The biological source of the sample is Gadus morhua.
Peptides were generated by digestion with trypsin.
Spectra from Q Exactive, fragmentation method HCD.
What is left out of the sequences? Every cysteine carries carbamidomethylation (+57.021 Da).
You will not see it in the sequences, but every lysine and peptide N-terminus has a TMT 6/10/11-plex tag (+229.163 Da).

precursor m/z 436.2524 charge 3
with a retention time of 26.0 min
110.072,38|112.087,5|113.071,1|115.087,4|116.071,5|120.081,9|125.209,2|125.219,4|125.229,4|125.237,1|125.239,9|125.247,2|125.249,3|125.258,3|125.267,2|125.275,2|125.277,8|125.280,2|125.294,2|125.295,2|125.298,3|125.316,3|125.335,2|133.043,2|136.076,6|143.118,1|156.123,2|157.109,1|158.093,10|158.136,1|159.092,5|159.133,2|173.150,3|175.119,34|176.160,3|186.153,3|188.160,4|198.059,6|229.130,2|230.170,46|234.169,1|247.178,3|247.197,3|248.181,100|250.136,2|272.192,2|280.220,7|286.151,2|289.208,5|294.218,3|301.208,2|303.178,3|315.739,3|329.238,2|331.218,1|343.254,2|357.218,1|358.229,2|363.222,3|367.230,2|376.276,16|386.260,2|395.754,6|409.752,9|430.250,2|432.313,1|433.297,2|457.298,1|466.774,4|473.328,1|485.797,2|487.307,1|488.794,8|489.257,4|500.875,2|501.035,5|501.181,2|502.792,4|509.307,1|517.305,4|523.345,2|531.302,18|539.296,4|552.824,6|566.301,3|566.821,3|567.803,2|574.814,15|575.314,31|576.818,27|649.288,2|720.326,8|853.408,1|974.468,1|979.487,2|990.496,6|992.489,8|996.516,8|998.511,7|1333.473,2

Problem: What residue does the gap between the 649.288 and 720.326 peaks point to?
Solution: The spacing of 71.038 matches alanine (A), whose residue mass is 71.037.

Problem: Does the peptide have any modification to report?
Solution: Nope.

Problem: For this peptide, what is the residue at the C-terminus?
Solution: That is arginine (R).

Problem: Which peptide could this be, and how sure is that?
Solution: KACWGAR
Confidence in the match: confident, 99%

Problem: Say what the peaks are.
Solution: 175.119 -> y1, 303.178 -> y3, 489.257 -> y4, 649.288 -> y5, 720.326 -> y6, 294.218 -> b1++, 409.752 -> b3++, 502.792 -> b4++, 531.302 -> b5++, 566.821 -> b6++, 157.109 -> y1-H2O, 158.093 -> y1-NH3, 229.130 -> y2-NH3, 286.151 -> y3-NH3, 430.250 -> prec-H2O+++, 112.087 -> immonium R-NH3, 133.043 -> immonium C(cam), 159.092 -> immonium W, 230.170 -> tag ion